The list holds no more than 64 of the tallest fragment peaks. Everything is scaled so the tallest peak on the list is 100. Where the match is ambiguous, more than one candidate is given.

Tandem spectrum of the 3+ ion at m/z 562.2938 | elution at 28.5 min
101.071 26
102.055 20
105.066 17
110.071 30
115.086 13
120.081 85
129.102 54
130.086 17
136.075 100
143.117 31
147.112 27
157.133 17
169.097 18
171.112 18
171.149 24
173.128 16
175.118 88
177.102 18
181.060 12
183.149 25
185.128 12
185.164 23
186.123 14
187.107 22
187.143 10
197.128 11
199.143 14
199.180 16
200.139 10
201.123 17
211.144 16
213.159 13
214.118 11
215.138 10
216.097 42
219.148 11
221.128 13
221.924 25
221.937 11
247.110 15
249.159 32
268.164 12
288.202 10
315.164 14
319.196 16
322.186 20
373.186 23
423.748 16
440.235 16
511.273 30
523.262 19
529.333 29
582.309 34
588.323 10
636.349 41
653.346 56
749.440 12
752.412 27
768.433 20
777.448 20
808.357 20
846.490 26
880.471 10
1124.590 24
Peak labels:
175.118,y1 +R
440.235,y4 +GAH
511.273,y5 +A
582.309,y6 +A
653.346,y7 +A
752.412,y8 +V
880.471,y9 +Q
1124.590,y11 +PF
216.097,b2 +SQ
315.164,b3 +V
214.118,int AAA
373.186,int PFQ
101.071,imm Q
110.071,imm H
120.081,imm F
Suggested sequence: SQVM(ox)VPFQVAAAGAHR
Certainty: 0.99
Runners-up: none in contention
Molecular formula: C73H117N23O21S
Monoisotopic mass: 1683.8515 Da
Matched intensity: 34%
Precursor neutral mass: 1683.860 Da

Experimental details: Experimental condition: organism: Homo sapiens; material: ancient dental calculus; protein fraction: insoluble (GuHCl). Proteins were subjected to digestion with trypsin.